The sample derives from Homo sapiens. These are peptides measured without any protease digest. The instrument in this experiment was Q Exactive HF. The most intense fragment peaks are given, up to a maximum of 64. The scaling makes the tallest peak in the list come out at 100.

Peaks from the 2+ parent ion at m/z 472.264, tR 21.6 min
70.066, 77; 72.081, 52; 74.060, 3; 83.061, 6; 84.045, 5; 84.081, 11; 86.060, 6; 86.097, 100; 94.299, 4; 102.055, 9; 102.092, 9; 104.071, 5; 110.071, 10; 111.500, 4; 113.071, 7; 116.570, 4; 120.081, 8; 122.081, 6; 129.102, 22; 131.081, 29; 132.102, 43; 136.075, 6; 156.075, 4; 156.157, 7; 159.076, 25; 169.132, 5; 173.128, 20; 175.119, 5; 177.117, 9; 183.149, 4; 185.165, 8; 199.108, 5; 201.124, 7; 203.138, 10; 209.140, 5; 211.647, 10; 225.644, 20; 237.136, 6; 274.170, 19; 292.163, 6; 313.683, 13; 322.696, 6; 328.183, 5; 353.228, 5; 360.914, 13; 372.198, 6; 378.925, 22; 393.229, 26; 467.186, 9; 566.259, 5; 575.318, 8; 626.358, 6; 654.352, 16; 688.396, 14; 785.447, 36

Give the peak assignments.
132.102: y1 +L, 203.138: y2 +A, 575.318: y5 +RES, 688.396: y6 +L, 785.447: y7 +P, 393.229: y7++, 159.076: b2 +AS, 654.352: b6, 131.081: a2, 626.358: a6, 70.066: imm. P, 84.045: imm. E-H2O, 86.097: imm. L/I, 102.055: imm. E

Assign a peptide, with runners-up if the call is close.
ASPLRESAL
Assignment confidence: 99%